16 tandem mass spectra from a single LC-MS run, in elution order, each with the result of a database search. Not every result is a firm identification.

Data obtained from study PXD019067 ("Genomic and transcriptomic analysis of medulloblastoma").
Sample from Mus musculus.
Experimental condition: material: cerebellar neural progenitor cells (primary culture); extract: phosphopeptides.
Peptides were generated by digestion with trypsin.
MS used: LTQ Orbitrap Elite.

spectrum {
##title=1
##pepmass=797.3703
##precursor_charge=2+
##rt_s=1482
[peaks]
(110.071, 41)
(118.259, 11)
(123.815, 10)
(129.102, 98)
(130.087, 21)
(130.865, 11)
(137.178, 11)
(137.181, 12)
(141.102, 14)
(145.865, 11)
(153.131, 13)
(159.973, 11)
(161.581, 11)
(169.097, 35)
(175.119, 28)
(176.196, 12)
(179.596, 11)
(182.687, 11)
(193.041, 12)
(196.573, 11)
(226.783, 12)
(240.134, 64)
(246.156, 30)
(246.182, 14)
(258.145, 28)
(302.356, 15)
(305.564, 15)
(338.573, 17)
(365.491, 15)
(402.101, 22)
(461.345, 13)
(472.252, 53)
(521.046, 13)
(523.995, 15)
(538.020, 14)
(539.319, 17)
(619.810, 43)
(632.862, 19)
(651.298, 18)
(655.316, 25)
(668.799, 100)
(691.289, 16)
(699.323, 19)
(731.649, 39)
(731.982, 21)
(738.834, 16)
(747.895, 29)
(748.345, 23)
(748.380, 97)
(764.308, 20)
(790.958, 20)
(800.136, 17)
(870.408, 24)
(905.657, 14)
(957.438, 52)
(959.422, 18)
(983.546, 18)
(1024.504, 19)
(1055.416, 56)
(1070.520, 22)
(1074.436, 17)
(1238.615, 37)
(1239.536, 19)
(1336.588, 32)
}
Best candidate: KEPAISSQNS[Phospho]PEAR
How sure: almost certain
Other contenders: none
Modified residues: phosphorylation on S10; Precursor neutral mass: 1592.726 Da
Peaks accounted for:
y12(2+) 668.799
prec-H3PO4(2+) 748.380
b2-H2O 240.134
y9 1055.416
y4 472.252
y9-H3PO4 957.438
y12-H3PO4(2+) 619.810
y12-H3PO4 1238.615
internal-PA 169.097
y12 1336.588
y2 246.156
y1 175.119
b2 258.145
y6-H3PO4 655.316
y8-H3PO4 870.408
y10-H3PO4 1070.520
y11 1239.536
b10-H3PO4 1024.504
b5 539.319
internal-PA-CO 141.102

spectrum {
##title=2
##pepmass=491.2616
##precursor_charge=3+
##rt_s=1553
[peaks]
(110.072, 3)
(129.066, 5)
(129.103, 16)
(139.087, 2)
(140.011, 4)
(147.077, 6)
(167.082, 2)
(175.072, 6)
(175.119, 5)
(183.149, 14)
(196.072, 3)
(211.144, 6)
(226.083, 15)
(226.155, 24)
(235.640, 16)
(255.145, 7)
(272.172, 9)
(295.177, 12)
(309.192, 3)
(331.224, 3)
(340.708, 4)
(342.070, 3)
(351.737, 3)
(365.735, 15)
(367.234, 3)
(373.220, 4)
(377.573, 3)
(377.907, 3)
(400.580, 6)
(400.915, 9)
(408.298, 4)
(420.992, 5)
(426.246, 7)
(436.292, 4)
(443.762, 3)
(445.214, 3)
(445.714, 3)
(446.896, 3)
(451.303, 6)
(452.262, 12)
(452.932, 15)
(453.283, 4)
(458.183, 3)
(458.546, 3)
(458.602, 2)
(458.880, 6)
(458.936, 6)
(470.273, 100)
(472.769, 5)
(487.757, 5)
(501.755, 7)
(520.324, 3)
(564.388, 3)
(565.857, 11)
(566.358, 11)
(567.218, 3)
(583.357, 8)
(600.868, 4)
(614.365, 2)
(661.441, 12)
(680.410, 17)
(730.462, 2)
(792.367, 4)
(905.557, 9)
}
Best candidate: SSS[Phospho]PKPKPLPTPR
How sure: highly likely
Other contenders: none
Modified residues: phosphorylation on S3; Precursor neutral mass: 1470.763 Da
Peaks accounted for:
y4 470.273
internal-PK 226.155
y6 680.410
y4(2+) 235.640
internal-PL-CO 183.149
y4-H2O 452.262
internal-PKPKPL 661.441
y10(2+) M+1 566.358
y10(2+) 565.857
y8 905.557
y2 272.172
y5 583.357
b9(2+) 501.755
y2-NH3 255.145
b2 175.072
a2 147.077
internal-PL 211.144
internal-PKPK 451.303
y1 175.119
b7 792.367
y6(2+) 340.708
y3 373.220
internal-PKPL 436.292
y8(2+) 453.283
y10(3+) M+1 377.907
y10(3+) 377.573
b3 342.070
b5 567.218
b8(2+) 445.214
prec-H3PO4(3+) 458.602

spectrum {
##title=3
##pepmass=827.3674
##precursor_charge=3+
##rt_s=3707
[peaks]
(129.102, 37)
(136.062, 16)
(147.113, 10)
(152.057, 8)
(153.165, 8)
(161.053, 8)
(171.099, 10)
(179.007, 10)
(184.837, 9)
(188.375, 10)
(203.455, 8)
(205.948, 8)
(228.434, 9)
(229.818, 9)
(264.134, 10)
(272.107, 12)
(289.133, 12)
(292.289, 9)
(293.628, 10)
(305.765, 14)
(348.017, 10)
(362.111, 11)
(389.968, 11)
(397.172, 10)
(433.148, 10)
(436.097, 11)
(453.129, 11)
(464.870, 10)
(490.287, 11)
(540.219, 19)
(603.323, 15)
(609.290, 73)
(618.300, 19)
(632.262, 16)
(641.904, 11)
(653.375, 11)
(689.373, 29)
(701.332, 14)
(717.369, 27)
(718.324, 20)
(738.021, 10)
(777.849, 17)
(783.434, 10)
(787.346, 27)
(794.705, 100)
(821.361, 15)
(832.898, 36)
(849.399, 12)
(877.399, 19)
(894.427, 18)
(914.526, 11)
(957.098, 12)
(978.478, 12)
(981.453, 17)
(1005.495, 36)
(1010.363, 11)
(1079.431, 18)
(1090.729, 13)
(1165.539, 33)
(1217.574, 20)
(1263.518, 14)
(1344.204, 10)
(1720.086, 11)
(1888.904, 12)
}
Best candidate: RNEAFVC[Carbamidomethyl]KPDPSPPS[Phospho]PSEEEK
How sure: highly likely
Other contenders: none
Modified residues: carbamidomethylation on C7 and phosphorylation on S15; Precursor neutral mass: 2479.080 Da
Peaks accounted for:
prec-H3PO4(3+) 794.705
b10(2+) 609.290
y1-H2O 129.102
b8 1005.495
b15-H3PO4(2+) 832.898
y11-H3PO4 1165.539
a6 689.373
b6 717.369
y7-H3PO4 787.346
b10 1217.574
y6 718.324
b5 618.300
y9(2+) 540.219
b7 877.399
y9 1079.431
y9-H3PO4 981.453
y11(2+) 632.262
prec-H2O(3+) 821.361
y11 1263.518
b12(2+) 701.332
internal-C[Carbamidomethyl]K 289.133
a7 849.399
internal-PPS[Phospho] 362.111
internal-PDPS 397.172
y1 147.113

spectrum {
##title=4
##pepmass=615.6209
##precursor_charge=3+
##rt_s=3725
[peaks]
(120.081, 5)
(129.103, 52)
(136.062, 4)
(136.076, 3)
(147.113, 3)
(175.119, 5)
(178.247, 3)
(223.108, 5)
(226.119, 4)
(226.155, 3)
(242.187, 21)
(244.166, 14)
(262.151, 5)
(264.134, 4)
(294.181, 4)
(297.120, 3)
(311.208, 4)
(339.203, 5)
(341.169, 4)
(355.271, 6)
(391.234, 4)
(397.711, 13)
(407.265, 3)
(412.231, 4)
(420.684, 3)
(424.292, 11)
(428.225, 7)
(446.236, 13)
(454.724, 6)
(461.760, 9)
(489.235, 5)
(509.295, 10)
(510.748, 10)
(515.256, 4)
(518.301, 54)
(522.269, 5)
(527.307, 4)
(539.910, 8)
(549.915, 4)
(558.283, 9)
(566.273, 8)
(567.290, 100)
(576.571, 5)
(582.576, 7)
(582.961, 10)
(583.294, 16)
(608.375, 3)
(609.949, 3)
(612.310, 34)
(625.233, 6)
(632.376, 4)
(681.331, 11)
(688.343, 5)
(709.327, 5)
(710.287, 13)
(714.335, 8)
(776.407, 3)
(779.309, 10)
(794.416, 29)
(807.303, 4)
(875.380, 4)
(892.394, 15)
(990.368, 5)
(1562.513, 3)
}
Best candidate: S[Phospho]RSVDKSDEELQFPK
How sure: more likely than not
Other contenders: SRS[Phospho]VDKSDEELQFPK (less likely)
These differ only in where the modification sits.
Precursor neutral mass: 1843.841 Da
Peaks accounted for under the best match:
y1-H2O 129.103
prec-H3PO4(3+) M+1 583.294
y2 244.166
prec-H3PO4(3+) 582.961
b5 625.233
Imm-F 120.081
y3 391.234
b4-H3PO4 412.231
b5-H3PO4(2+) 264.134
y5 632.376
y1 147.113
b7(2+) 420.684
prec-NH3(3+) 609.949
y2-H2O 226.155

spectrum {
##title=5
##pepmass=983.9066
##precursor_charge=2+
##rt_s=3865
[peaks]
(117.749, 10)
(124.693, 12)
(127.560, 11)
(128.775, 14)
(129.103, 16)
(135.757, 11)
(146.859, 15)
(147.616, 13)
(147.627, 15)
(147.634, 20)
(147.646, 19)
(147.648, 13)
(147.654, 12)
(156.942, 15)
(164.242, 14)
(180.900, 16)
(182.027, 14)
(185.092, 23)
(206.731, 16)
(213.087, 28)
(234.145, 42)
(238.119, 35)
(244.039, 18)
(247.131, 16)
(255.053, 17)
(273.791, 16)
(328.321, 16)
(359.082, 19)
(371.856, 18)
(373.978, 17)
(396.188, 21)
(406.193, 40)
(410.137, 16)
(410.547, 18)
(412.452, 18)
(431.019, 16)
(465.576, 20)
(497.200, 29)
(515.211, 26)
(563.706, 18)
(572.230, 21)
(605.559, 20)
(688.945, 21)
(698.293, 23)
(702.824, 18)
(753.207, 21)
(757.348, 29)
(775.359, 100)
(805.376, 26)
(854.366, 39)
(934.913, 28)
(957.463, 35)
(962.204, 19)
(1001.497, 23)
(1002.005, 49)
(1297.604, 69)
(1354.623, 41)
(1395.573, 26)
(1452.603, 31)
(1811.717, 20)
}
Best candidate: SGDPSAGPDAGLS[Phospho]PGSQGDSK
How sure: highly likely
Other contenders: none
Modified residues: phosphorylation on S13; Precursor neutral mass: 1965.799 Da
Peaks accounted for:
y8 775.359
y14-H3PO4 1297.604
y2 234.145
y15-H3PO4 1354.623
y4 406.193
y18(2+) 854.366
y10-H3PO4 957.463
y15 1452.603
b6-H2O 497.200
y8-H2O 757.348
internal-DP 213.087
prec-H3PO4(2+) 934.913
b6 515.211
y18-H3PO4(2+) 805.376
y14 1395.573
internal-PS 185.092
y14(2+) 698.293
b7 572.230
y1-H2O 129.103

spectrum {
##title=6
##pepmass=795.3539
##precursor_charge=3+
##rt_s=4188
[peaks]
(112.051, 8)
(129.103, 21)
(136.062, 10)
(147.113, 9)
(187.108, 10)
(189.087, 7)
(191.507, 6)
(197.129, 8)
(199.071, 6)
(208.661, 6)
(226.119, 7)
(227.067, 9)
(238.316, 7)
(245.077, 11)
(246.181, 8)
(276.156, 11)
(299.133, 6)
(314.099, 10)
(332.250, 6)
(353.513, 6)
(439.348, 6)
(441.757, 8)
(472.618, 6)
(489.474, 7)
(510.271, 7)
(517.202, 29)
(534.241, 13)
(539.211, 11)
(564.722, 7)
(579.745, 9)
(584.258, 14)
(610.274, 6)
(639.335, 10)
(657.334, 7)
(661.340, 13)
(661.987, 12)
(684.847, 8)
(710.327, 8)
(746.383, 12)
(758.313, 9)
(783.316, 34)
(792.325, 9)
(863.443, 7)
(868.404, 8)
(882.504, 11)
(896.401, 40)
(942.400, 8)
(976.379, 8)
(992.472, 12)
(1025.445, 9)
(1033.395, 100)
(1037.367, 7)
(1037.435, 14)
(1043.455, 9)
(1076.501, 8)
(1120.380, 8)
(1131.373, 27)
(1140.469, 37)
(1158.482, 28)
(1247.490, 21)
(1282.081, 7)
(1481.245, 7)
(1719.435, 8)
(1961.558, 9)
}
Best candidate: SSQPS[Phospho]PTTVPASDS[Phospho]PPAKQDVK
How sure: less likely
Other contenders: SSQPS[Phospho]PTTVPAS[Phospho]DSPPAKQDVK (less likely)
These differ only in where the modification sits.
Precursor neutral mass: 2383.040 Da
Peaks accounted for under the best match:
y1-H2O 129.103
y13-H3PO4(2+) 661.340
y19-H3PO4(2+) 992.472
y8 882.504
y1 147.113
y8(2+) 441.757
y2 246.181
y13(2+) 710.327

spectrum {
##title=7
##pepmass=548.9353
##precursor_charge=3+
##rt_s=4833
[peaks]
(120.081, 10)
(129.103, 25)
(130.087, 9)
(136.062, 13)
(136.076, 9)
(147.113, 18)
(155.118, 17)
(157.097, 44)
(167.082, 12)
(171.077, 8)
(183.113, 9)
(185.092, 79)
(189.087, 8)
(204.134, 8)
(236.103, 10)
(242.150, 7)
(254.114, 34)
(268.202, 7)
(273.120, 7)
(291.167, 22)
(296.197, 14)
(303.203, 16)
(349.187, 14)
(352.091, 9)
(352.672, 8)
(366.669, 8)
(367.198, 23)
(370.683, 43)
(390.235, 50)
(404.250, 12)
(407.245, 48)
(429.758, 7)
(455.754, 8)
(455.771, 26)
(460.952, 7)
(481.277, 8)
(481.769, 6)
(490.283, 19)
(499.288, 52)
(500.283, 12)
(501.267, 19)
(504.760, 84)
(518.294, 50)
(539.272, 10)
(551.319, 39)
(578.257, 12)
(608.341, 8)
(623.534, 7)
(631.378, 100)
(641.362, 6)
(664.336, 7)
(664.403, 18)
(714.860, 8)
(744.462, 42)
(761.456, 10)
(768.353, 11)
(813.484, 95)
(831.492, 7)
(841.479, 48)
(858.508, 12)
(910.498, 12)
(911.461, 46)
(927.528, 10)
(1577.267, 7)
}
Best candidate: ESTSSKS[Phospho]PPIFLSGK
How sure: about even
Other contenders: ESTS[Phospho]SKSPPIFLSGK (less likely); ESTSS[Phospho]KSPPIFLSGK (less likely)
These differ only in where the modification sits.
Precursor neutral mass: 1643.784 Da
Peaks accounted for under the best match:
y8-NH3 841.479
y5 551.319
y1-H2O 129.103
y3 291.167
y1 147.113
y6 664.403
y4 404.250
y8 858.508
y7 761.456
Imm-F 120.081
y9-H3PO4 927.528
y1-NH3 130.087
a2 189.087
y2 204.134
y13(2+) 714.860
y12(2+) 664.336
y8(2+) 429.758

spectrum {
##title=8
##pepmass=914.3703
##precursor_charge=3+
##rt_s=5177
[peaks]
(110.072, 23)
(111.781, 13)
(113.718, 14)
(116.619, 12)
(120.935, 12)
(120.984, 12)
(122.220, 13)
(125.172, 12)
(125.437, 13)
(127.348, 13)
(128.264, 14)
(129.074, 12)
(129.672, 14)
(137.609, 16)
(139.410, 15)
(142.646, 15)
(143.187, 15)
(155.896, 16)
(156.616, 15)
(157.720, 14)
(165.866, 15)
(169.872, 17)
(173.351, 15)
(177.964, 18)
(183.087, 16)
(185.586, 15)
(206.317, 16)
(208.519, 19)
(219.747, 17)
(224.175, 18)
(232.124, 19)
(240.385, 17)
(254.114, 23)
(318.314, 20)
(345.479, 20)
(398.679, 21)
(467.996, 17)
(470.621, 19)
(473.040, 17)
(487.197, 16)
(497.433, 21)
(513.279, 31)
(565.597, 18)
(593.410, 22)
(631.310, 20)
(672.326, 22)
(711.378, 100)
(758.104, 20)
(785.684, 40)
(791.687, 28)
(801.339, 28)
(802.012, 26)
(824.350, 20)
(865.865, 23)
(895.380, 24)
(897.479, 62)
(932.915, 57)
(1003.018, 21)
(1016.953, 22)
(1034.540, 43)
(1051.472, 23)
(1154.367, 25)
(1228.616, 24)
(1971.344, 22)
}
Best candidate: ATS[Phospho]PSSS[Phospho]VSGDFDDGHHSVPTPGPSR
How sure: less likely
Other contenders: ATS[Phospho]PS[Phospho]SSVSGDFDDGHHSVPTPGPSR (less likely); AT[Phospho]S[Phospho]PSSSVSGDFDDGHHSVPTPGPSR (less likely); ATS[Phospho]PSS[Phospho]SVSGDFDDGHHSVPTPGPSR (less likely)
These differ only in where the modification sits.
Precursor neutral mass: 2740.089 Da
Peaks accounted for under the best match:
y7 711.378
y9 897.479
y18(2+) 932.915
y10 1034.540
y5 513.279
y23(3+) 801.339
y12 1228.616
Imm-H 110.072
y13(2+) 672.326
y20-H3PO4(2+) 1016.953

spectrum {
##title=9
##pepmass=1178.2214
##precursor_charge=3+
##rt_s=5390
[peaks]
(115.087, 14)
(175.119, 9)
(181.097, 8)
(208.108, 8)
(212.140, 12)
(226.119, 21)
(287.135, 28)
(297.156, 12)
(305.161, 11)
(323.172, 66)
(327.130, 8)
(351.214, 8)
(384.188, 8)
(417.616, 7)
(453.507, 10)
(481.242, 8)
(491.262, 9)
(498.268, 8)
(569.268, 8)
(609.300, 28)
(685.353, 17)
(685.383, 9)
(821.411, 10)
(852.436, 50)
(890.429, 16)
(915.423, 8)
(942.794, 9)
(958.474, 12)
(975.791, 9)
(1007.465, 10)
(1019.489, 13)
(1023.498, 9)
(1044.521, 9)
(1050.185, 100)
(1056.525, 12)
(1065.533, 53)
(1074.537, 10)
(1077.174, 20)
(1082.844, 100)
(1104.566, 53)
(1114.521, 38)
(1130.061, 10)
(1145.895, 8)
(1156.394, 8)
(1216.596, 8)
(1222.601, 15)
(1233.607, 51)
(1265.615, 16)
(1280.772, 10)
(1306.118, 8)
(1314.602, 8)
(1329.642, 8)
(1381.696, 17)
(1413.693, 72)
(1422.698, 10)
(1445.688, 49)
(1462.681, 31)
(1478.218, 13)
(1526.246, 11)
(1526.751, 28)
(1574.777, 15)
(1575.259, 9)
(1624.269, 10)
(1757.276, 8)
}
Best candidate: TGQPPQPAQSGQQPPRPPAS[Phospho]PDEPSVAASSVGSSR
How sure: highly likely
Other contenders: none
Modified residues: phosphorylation on S20; Precursor neutral mass: 3531.642 Da
Peaks accounted for:
y32(3+) 1082.844
y29-H3PO4(2+) 1413.693
internal-QPP 323.172
y12 1104.566
y22-H3PO4(2+) 1065.533
y13 1233.607
y15 1445.688
y22(2+) 1114.521
y29(2+) 1462.681
b6 609.300
b3 287.135
y31-H3PO4(2+) M+1 1526.751
internal-QP 226.119
y26-H3PO4(2+) 1265.615
y19-H3PO4(2+) 890.429
y32-H3PO4(2+) 1574.777
internal-QPA 297.156
y31-H3PO4(2+) 1526.246
y9 821.411
y1 175.119
internal-PPQPA 491.262
y26(2+) 1314.602
internal-PAQSGQ 569.268
y27-H3PO4(2+) 1329.642
b4 384.188
b5 481.242
internal-PPR 351.214

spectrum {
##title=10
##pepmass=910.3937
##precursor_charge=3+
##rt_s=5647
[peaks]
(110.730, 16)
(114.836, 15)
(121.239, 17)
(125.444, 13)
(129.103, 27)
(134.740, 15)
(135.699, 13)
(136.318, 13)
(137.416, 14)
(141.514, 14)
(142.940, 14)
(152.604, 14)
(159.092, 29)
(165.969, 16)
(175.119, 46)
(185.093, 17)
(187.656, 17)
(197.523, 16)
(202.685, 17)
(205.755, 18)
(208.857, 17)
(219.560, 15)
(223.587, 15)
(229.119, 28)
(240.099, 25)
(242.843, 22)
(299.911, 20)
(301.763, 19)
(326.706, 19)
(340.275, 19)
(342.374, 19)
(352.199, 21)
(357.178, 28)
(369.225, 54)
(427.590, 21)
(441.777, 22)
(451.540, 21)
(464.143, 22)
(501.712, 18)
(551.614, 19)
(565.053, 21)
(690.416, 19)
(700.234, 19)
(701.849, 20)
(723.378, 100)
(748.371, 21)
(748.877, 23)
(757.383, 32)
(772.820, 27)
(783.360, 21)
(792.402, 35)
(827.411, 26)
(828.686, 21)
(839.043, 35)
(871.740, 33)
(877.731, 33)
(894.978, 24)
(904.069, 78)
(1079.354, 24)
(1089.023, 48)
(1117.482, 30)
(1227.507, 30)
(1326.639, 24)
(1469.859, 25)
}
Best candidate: VEQLS[Phospho]SGLEHDNLEAHS[Phospho]PEQPPR
How sure: about even
Other contenders: VEQLSS[Phospho]GLEHDNLEAHS[Phospho]PEQPPR (about even)
These differ only in where the modification sits.
Precursor neutral mass: 2728.159 Da
Peaks accounted for under the best match:
y6 723.378
y3 369.225
y1 175.119
y7-H3PO4 792.402
prec-H3PO4(3+) 877.731
b2 229.119
b3 357.178
y3-NH3 352.199

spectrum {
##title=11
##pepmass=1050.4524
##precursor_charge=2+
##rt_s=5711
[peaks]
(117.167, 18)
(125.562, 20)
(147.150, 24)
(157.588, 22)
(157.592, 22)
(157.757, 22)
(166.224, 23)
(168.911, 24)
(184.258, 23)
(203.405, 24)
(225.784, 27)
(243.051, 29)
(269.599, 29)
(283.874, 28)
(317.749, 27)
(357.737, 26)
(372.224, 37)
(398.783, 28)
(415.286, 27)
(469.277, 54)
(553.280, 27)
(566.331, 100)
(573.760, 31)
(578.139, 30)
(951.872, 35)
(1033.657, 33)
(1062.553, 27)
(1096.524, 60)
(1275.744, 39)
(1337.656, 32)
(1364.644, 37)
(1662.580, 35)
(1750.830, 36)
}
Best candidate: ASQSS[Phospho]PGPPDPC[Carbamidomethyl]LC[Carbamidomethyl]PPPQK
How sure: about even
Other contenders: ASQS[Phospho]SPGPPDPC[Carbamidomethyl]LC[Carbamidomethyl]PPPQK (less likely)
These differ only in where the modification sits.
Precursor neutral mass: 2098.890 Da
Peaks accounted for under the best match:
y5 566.331
y9 1096.524
y4 469.277
y3 372.224

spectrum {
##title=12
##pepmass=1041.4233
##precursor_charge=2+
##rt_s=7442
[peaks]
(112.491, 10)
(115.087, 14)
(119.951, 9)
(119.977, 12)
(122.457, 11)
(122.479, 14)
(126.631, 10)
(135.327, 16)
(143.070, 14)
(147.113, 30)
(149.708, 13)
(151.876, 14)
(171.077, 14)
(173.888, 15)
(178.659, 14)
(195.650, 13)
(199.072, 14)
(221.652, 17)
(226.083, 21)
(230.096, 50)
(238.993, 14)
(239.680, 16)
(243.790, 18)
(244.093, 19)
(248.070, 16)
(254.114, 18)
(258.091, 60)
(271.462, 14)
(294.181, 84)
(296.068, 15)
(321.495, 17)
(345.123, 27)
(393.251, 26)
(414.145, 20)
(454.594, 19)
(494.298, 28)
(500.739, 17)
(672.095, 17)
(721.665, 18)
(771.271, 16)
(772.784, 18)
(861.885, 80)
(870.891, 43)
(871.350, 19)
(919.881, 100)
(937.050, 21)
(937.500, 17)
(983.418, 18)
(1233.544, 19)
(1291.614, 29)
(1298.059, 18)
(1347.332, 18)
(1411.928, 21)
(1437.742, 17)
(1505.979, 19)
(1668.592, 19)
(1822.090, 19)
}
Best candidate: NEPC[Carbamidomethyl]SSSSS[Phospho]ESDLQTVFK
How sure: about even
Other contenders: NEPC[Carbamidomethyl]SSSS[Phospho]SESDLQTVFK (less likely); NEPC[Carbamidomethyl]SSS[Phospho]SSESDLQTVFK (less likely); NEPC[Carbamidomethyl]SS[Phospho]SSSESDLQTVFK (less likely)
These differ only in where the modification sits.
Precursor neutral mass: 2080.832 Da
Peaks accounted for under the best match:
y16(2+) 919.881
y2 294.181
y16-H3PO4(2+) 870.891
y1 147.113
y4 494.298
internal-PC[Carbamidomethyl]S 345.123
y3 393.251
b2-H2O 226.083
y15(2+) 871.350
b2 244.093
y10 1233.544
y8 937.500

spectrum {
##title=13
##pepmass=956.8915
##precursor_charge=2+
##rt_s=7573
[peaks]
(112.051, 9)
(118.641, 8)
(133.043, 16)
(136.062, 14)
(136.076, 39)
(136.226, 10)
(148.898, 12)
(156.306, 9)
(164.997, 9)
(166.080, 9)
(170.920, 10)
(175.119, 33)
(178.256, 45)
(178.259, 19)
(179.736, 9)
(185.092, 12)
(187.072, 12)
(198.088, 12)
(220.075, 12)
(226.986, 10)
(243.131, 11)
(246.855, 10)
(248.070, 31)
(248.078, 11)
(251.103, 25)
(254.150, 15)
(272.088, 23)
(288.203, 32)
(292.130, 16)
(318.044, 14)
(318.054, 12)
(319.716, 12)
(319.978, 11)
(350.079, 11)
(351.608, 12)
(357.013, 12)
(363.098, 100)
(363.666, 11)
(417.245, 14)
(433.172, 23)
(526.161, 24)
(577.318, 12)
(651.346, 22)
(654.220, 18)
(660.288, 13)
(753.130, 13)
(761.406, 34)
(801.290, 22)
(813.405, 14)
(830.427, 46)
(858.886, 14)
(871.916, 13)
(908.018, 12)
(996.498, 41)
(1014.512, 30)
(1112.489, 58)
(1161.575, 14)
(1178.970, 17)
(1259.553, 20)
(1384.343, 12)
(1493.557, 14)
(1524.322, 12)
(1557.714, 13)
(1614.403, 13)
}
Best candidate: SC[Carbamidomethyl]DYQFPSS[Phospho]PSTDTLK
How sure: highly likely
Other contenders: SC[Carbamidomethyl]DYQFPS[Phospho]SPSTDTLK (less likely)
These differ only in where the modification sits.
Modified residues: carbamidomethylation on C2 and phosphorylation on S9; Precursor neutral mass: 1911.768 Da
Peaks accounted for under the best match:
b3 363.098
y10 1112.489
y8-H3PO4 830.427
Imm-Y 136.076
y7 761.406
b2 248.070
y10-H3PO4 1014.512
b4 526.161
b6 801.290
y11 1259.553
b5 654.220
Imm-C(cam) 133.043
y11-H3PO4 1161.575
y5 577.318
a2 220.075

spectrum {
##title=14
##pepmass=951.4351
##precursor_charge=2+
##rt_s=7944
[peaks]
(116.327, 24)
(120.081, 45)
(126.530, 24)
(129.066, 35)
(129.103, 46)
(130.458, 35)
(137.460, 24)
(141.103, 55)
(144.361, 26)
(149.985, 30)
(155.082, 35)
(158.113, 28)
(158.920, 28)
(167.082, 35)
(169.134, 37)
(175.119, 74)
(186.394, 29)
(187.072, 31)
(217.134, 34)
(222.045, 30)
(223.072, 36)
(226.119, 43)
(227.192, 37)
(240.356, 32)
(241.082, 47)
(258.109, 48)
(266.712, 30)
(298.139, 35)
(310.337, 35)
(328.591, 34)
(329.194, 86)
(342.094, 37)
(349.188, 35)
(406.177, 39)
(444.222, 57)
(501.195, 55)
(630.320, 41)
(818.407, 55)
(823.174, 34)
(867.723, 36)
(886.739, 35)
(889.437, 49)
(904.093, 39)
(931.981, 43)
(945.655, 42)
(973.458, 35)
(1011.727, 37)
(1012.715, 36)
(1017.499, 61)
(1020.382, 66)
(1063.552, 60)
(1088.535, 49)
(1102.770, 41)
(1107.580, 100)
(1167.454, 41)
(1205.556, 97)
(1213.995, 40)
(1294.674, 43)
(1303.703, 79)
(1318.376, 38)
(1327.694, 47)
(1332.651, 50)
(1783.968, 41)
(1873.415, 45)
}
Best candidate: AGEQDPVPTPAELTS[Phospho]PGR
How sure: more likely than not
Other contenders: AGEQDPVPTPAELT[Phospho]SPGR (less likely)
These differ only in where the modification sits.
Precursor neutral mass: 1900.856 Da
Peaks accounted for under the best match:
y11-H3PO4 1107.580
y11 1205.556
y3 329.194
y13-H3PO4 1303.703
y1 175.119
b5 501.195
b3 258.109
b2 129.066
internal-PAE 298.139

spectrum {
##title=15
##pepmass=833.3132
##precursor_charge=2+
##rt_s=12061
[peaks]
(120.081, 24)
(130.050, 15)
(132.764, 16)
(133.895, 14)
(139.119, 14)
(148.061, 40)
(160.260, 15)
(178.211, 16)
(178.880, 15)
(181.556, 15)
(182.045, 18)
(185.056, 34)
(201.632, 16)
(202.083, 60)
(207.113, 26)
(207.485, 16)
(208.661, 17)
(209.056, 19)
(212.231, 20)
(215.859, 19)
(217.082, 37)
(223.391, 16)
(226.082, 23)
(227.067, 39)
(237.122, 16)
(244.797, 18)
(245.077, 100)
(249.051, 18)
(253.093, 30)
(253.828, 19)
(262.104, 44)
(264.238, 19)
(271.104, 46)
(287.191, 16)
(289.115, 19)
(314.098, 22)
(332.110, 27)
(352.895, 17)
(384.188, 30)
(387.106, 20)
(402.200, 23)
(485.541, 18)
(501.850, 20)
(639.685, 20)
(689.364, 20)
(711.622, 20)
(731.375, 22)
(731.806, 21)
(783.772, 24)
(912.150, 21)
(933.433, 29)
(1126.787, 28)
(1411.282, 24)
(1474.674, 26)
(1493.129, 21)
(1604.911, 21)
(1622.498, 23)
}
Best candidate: NSSLLS[Phospho]FDSEDENE
How sure: more likely than not
Other contenders: NSSLLSFDS[Phospho]EDENE (less likely)
These differ only in where the modification sits.
Precursor neutral mass: 1664.612 Da
Peaks accounted for under the best match:
y2-NH3 245.077
b2 202.083
b3-H2O 271.104
y2 262.104
y1 148.061
b2-NH3 185.056
b4-H2O 384.188
b9-H3PO4 933.433
internal-DSE 332.110
Imm-F 120.081
b4 402.200
b7-H3PO4 731.375
internal-DSE-H2O 314.098
b3 289.115
y1-H2O 130.050

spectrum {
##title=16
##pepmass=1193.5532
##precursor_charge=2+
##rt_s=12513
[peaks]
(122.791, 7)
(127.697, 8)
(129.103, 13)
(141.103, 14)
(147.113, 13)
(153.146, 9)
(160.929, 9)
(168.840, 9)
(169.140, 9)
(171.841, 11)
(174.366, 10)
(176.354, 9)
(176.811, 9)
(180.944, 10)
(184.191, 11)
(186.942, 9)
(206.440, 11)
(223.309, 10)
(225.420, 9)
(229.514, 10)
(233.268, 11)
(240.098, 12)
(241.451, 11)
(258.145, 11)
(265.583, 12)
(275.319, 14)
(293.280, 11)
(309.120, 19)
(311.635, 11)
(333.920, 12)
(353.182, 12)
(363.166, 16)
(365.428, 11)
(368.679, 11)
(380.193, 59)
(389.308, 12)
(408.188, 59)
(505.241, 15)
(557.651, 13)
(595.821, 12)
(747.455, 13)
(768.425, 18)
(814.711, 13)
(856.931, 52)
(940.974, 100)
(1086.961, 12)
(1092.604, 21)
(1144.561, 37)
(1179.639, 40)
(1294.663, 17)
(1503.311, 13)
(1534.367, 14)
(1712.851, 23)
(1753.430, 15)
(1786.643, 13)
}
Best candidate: [Gln->pyro-Glu]-QQS[Phospho]VPAPSSFDSPVQHLLEEK
How sure: almost certain
Other contenders: none
Modified residues: cyclisation to pyroglutamate on the N-terminus and phosphorylation on S3; Precursor neutral mass: 2385.092 Da
Peaks accounted for:
y17(2+) 940.974
b4-H3PO4 408.188
y15(2+) 856.931
y10 1179.639
prec-H3PO4(2+) 1144.561
y15 1712.851
y9 1092.604
b3-H3PO4 309.120
y6 768.425
y11 1294.663
b5-H3PO4 505.241
y1-H2O 129.103
y1 147.113
internal-PAPS 353.182
b2 240.098
y2-H2O 258.145